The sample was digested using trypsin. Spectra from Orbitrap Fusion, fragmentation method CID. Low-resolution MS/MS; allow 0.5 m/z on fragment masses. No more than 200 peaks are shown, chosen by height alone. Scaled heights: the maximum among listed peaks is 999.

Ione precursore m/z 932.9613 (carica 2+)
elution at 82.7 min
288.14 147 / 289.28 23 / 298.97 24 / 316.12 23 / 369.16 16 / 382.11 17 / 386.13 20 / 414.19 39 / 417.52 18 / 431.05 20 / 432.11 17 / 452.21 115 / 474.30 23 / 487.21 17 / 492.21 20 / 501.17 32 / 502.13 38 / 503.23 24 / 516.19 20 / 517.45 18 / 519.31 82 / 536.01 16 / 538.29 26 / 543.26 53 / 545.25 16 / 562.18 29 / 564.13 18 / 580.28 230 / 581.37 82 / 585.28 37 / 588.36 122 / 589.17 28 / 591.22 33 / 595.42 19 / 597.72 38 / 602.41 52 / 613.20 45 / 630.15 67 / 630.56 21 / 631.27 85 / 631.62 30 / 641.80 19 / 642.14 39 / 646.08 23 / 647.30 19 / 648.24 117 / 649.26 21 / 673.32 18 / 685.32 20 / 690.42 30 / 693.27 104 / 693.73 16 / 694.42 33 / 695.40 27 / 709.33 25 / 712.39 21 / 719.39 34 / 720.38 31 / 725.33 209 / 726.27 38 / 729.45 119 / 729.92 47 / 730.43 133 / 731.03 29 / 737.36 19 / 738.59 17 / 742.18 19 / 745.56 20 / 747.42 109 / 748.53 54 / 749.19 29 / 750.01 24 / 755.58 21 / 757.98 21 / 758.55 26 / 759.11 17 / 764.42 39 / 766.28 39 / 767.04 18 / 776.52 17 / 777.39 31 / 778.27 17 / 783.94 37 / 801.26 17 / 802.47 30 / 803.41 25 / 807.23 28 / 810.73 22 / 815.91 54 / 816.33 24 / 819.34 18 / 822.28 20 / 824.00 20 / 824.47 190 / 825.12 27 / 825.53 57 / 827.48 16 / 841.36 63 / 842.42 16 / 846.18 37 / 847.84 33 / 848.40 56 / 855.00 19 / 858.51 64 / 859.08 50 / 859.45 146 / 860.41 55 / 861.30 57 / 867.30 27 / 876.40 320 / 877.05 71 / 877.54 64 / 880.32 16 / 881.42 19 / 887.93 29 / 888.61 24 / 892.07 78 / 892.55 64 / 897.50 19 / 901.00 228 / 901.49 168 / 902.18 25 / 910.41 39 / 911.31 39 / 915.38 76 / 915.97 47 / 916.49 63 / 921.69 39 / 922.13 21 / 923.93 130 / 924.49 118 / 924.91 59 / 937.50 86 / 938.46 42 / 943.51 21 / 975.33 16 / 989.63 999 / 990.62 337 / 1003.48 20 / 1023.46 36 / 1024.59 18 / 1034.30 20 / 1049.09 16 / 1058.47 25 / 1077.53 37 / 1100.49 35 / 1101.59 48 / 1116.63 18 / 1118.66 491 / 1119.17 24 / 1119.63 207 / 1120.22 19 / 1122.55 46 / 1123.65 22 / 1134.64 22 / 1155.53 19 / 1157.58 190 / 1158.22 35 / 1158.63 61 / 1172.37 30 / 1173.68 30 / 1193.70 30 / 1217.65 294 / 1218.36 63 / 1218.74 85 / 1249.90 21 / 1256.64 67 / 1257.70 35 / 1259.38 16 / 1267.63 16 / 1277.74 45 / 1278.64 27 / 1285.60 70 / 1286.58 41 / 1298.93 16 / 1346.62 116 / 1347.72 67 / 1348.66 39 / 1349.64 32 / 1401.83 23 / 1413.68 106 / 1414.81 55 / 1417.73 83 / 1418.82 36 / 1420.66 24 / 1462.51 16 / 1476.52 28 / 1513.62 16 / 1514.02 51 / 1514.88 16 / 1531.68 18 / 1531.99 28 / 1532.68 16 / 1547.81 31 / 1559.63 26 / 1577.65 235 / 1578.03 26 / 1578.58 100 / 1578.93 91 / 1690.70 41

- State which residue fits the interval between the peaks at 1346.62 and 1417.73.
  Measured gap 71.11 versus residue mass 71.04: a match to alanine (A).

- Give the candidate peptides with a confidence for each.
  - SFVNAEVEPQALQYNR [high]

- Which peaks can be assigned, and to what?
  y8 at 989.63; y9 at 1118.66; y8 isotope at 990.62; b8 at 876.40; y10 at 1217.65; y4 at 580.28; b8-NH3 at 859.45; b7-NH3 at 730.43; precursor-H2O++ at 923.93; b7-H2O at 729.45; b6 at 648.24; y11 at 1346.62; y3 at 452.21; b7 or y6-NH3 at 747.42; b13 at 1413.68; y5 at 693.27; b6-NH3 at 631.27; y12 at 1417.73; y4 isotope at 581.37; b5 at 519.31; b12 at 1285.60; y11 isotope at 1347.72; y7 at 892.55; b8-NH3 isotope at 860.41; b13 isotope at 1414.81; b12 isotope at 1286.58; b15 at 1690.70; y6 at 764.42; b5-NH3 at 502.13; y12 isotope at 1418.82; y9-H2O at 1100.49; a7 at 719.39; b5-H2O at 501.17; b3-H2O at 316.12; b6 isotope at 649.26